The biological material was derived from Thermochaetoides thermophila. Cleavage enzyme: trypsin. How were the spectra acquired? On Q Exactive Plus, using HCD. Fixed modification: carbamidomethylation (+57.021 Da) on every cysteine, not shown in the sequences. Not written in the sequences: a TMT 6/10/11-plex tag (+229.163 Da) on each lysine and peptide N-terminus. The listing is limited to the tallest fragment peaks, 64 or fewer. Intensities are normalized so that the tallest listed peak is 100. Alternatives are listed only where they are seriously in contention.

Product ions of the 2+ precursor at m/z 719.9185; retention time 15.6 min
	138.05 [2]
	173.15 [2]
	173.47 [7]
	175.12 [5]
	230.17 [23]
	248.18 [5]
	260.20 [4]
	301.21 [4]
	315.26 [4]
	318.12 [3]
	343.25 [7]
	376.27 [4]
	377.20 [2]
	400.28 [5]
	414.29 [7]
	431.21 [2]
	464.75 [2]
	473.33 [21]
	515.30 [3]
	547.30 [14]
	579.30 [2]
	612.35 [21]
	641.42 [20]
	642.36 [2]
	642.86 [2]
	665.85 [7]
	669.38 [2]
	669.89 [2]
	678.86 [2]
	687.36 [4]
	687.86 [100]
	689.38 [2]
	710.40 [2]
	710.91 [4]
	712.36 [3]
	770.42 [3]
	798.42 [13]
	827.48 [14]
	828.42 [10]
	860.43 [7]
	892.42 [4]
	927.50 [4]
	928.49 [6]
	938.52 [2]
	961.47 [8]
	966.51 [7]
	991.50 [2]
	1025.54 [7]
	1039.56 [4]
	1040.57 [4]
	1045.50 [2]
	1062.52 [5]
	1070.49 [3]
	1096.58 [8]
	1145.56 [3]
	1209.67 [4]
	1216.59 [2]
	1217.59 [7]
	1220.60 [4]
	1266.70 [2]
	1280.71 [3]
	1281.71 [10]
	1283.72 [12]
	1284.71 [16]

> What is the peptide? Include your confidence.
LGPDGEPAPK 99%

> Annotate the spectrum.
y1 (376.27), y2 (473.33), y4 (641.42), y6 (827.48), y8 (1039.56), y9 (1096.58), b1 (343.25), b2 (400.28), b4 (612.35), b5 (669.38), b6 (798.42), b8 (966.51), a1 (315.26), a6 (770.42), a8 (938.52), precursor-H2O++ (710.91), tag ion (230.17)